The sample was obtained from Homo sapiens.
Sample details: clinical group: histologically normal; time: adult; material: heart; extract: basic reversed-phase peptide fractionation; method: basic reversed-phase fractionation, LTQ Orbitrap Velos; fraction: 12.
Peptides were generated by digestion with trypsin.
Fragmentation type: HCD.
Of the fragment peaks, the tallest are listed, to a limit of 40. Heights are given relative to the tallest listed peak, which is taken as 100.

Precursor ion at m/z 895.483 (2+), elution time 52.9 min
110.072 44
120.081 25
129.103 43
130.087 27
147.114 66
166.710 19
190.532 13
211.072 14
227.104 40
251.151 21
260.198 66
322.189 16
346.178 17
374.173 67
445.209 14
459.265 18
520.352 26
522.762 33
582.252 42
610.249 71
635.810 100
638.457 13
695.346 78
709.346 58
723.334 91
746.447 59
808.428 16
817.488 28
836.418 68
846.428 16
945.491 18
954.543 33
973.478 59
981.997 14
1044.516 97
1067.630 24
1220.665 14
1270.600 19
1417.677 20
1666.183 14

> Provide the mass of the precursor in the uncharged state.
1788.951 Da; that is (m/z − 1.00728) times 2.

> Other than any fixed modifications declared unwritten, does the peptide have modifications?
Yes, deamidation on N2.

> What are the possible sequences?
LN[+0.9840]EDHLLHAPEFIIK (near certain, 99%)

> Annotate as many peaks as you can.
- 635.810: b11++
- 1044.516: b9+
- 723.334: b6+
- 610.249: b5+
- 836.418: b7+
- 374.173: int PEF
- 147.114: y1+
- 260.198: y2+
- 746.447: y6+
- 973.478: b8+
- 709.346: b12++
- 110.072: H immonium
- 129.103: y1-H2O+
- 582.252: a5+
- 227.104: int PE
- 954.543: y8+
- 522.762: b9++
- 817.488: y7+
- 130.087: y1-NH3+
- 520.352: y4+
- 120.081: F immonium
- 1067.630: y9+
- 251.151: int HL
- 1417.677: b12+
- 322.189: int LHA
- 808.428: a7+
- 445.209: int APEF

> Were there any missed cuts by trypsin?
No missed cleavages.